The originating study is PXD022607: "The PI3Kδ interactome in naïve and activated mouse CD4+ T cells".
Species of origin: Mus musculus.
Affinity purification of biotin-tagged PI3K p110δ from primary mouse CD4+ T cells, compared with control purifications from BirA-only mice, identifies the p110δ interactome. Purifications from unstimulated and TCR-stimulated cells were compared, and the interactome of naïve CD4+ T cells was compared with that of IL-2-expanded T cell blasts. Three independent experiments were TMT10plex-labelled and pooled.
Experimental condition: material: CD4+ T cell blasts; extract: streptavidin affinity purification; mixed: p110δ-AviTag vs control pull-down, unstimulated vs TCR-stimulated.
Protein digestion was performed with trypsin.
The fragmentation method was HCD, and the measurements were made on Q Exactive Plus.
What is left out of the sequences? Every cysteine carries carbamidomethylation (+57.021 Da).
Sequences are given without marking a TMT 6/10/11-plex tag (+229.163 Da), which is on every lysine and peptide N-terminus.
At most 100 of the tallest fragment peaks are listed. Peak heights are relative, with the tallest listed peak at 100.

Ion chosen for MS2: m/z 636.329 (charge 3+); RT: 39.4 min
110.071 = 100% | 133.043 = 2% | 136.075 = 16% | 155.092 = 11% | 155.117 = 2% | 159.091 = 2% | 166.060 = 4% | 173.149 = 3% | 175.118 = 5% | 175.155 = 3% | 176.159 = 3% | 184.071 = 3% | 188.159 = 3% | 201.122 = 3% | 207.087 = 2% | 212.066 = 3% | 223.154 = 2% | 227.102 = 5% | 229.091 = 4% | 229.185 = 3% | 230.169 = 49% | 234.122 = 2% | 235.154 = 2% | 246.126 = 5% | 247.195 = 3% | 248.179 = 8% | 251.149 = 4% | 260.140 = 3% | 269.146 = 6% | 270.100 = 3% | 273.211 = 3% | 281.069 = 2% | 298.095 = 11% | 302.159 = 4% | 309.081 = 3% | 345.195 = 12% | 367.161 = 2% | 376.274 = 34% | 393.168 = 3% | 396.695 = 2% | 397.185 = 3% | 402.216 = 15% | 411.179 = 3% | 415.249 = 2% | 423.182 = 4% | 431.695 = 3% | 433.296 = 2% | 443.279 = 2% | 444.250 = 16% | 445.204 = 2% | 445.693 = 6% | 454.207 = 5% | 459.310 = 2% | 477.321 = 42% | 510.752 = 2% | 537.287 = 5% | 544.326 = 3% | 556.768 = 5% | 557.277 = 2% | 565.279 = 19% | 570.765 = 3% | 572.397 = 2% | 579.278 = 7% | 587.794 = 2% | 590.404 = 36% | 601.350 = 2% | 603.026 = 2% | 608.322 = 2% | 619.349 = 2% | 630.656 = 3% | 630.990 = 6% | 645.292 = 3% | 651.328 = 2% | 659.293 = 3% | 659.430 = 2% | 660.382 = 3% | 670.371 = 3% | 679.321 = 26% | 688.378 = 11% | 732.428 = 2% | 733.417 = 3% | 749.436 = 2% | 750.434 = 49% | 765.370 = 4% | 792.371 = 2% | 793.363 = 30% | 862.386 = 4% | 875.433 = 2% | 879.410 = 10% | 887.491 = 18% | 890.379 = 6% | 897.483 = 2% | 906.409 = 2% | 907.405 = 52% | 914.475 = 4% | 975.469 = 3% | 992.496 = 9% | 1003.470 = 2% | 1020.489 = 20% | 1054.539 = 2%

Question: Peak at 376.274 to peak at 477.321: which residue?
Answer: The match is threonine (T): gap 101.047, residue mass 101.048.

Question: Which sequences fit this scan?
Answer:
1) DGYNNNIHCLTK [confident]

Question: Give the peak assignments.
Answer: imm. H 110.071 | b6 907.405 | y4 750.434 | cleaved tag 230.169 | y2 477.321 | y3 590.404 | y1 376.274 | b5 793.363 | b4 679.321 | b7 1020.489 | b3 565.279 | y5 887.491 | y5²⁺ 444.250 | imm. Y 136.075 | b2 402.216 | b1 345.195 | internal-HC 298.095 | a6 879.410 | a7 992.496 | b8²⁺ 579.278 | b6-NH3 890.379 | p-NH3³⁺ M+1 630.990 | a3 537.287 | internal-NN 229.091 | a5 765.370 | internal-IH 251.149 | b9²⁺ 659.293 | internal-HC-CO 270.100 | internal-IHC 411.179 | p-NH3³⁺ 630.656 | b8-NH3²⁺ 570.765 | y2-H2O 459.310 | a4 651.328 | imm. C(cam) 133.043 | b7-NH3 1003.470 | internal-IH-CO 223.154 | y3-H2O 572.397 | y4-H2O 732.428

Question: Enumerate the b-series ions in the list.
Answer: b1, b2, b3, b4, b5, b6, b7, b8 and b9.

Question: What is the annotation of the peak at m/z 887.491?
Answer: The peak at m/z 887.491 is assigned to y5, which represents the last 5 residues (HCLTK), charge 1+.

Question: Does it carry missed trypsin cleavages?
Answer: Missed sites: 0.